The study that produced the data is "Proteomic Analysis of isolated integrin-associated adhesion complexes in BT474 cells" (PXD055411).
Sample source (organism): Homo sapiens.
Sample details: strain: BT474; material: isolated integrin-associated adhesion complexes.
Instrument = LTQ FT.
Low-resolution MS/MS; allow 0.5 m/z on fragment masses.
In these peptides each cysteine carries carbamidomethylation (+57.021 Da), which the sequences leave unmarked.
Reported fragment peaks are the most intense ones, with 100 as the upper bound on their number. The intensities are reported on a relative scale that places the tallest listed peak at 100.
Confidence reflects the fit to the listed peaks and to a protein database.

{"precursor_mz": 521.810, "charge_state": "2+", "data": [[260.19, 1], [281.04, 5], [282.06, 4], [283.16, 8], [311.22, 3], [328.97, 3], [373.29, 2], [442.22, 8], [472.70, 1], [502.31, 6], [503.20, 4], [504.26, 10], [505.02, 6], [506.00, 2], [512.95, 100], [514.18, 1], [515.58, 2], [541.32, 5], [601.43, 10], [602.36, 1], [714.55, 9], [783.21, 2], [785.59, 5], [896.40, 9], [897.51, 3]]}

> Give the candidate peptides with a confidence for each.
  GISALVEIP[Oxidation]K | near certain, 99%

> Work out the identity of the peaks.
y2 at 260.19, y3 at 373.29, y4 at 502.31, y5 at 601.43, y6 at 714.55, y7 at 785.59, b4 at 328.97, b5 at 442.22, b6 at 541.32, b9 at 896.40, b4-H2O at 311.22, prec-H2O(2+) at 512.95, y5 iso1 at 602.36, b9 iso1 at 897.51

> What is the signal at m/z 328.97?
At m/z 328.97: b4, corresponding to the first 4 residues (GISA), charge 1+.